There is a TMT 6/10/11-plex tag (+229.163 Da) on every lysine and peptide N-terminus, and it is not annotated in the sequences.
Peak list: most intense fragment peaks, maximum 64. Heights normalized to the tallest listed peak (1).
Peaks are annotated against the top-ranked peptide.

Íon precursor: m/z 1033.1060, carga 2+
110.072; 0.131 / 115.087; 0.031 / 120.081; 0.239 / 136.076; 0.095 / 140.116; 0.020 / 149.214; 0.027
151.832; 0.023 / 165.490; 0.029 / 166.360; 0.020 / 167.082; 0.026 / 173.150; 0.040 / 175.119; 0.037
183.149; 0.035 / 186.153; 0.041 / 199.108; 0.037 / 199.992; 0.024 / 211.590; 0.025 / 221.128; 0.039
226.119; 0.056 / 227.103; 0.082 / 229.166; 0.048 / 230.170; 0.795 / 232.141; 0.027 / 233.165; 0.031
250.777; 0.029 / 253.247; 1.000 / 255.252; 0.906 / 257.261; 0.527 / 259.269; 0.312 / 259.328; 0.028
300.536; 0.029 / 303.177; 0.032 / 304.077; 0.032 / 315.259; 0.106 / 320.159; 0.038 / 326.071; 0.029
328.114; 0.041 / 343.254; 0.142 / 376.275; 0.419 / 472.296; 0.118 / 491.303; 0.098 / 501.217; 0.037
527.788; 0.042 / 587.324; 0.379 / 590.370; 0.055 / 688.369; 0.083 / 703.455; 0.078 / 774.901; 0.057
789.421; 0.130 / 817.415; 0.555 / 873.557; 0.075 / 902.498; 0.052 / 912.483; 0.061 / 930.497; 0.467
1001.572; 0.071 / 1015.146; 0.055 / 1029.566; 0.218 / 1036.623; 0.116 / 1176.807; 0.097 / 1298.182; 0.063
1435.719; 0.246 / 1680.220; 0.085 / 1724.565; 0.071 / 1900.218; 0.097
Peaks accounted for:
| m/z | ion |
|---|---|
| 376.28 | y1 |
| 491.30 | y2 |
| 590.37 | y3 |
| 703.46 | y4 |
| 873.56 | y6 |
| 1036.62 | y7 |
| 343.25 | b1 |
| 472.30 | b2 |
| 587.32 | b3 |
| 688.37 | b4 |
| 817.42 | b5 |
| 930.50 | b6 |
| 1029.57 | b7 |
| 912.48 | b6-H2O |
| 315.26 | a1 |
| 789.42 | a5 |
| 902.50 | a6 |
| 1001.57 | a7 |
| 320.16 | VYG internal |
| 136.08 | immonium Y |
| 230.17 | whole tag |
Top candidate: LEDTELVYGIIVDK
Assignment confidence: probable
Other contenders: none found
Monoisotopic mass: 2064.1760 Da; Precursor error: +10.4 ppm; Backbone bonds with an ion: 12 of 13; Source protein: T-complex protein 1 subunit epsilon (KIW84_052782, A0A9D4WQZ2); Species: Pisum sativum; Measured neutral mass: 2064.197 Da

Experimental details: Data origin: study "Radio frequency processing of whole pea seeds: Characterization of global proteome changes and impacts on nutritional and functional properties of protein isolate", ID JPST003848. Organism(s): Lathyrus oleraceus subsp. oleraceus. Sample details: material: seed protein isolate. The proteins underwent trypsin digestion. Measurements were performed with Q Exactive as the instrument.